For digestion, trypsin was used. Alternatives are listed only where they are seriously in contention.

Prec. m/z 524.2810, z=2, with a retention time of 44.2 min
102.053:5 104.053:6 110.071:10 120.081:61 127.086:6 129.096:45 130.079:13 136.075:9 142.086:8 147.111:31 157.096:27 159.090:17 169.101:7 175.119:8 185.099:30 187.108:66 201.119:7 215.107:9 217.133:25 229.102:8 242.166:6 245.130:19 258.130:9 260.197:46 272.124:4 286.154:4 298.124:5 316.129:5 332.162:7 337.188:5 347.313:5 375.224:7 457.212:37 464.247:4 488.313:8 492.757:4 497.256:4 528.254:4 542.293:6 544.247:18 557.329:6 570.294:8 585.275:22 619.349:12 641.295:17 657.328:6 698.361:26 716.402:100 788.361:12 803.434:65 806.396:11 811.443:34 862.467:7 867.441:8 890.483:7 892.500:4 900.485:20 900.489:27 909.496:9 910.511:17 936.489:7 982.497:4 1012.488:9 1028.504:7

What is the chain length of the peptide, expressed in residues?
It contains 9 residues.

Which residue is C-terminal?
The residue is lysine (K).

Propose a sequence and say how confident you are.
FPSPMLDIK (0.99)

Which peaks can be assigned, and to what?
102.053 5 unknown
104.053 6 immonium M
110.071 10 unknown
120.081 61 immonium F
127.086 6 unknown
129.096 45 unknown
130.079 13 unknown
136.075 9 unknown
142.086 8 unknown
147.111 31 y1
157.096 27 unknown
159.090 17 unknown
169.101 7 unknown
175.119 8 unknown
185.099 30 unknown
187.108 66 unknown
201.119 7 unknown
215.107 9 unknown
217.133 25 a2
229.102 8 internal PM
242.166 6 unknown
245.130 19 b2
258.130 9 unknown
260.197 46 y2
272.124 4 unknown
286.154 4 unknown
298.124 5 unknown
316.129 5 unknown
332.162 7 b3
337.188 5 unknown
347.313 5 unknown
375.224 7 y3
457.212 37 internal PMLD
464.247 4 unknown
488.313 8 y4
492.757 4 unknown
497.256 4 unknown
528.254 4 unknown
542.293 6 unknown
544.247 18 unknown
557.329 6 unknown
570.294 8 internal PMLDI
585.275 22 unknown
619.349 12 y5
641.295 17 internal PSPMLD
657.328 6 unknown
698.361 26 unknown
716.402 100 y6
788.361 12 b7
803.434 65 y7
806.396 11 unknown
811.443 34 unknown
862.467 7 unknown
867.441 8 unknown
890.483 7 unknown
892.500 4 unknown
900.485 20 y8
900.489 27 unknown
909.496 9 unknown
910.511 17 unknown
936.489 7 unknown
982.497 4 unknown
1012.488 9 unknown
1028.504 7 unknown
Probably co-isolated: DVGAEWVILGHSER (3+), giving 175.12 (y1) | 272.12 (b3) | 528.25 (y4) | 585.28 (y5) | 698.36 (y6) | 811.44 (y7) | 910.51 (y8)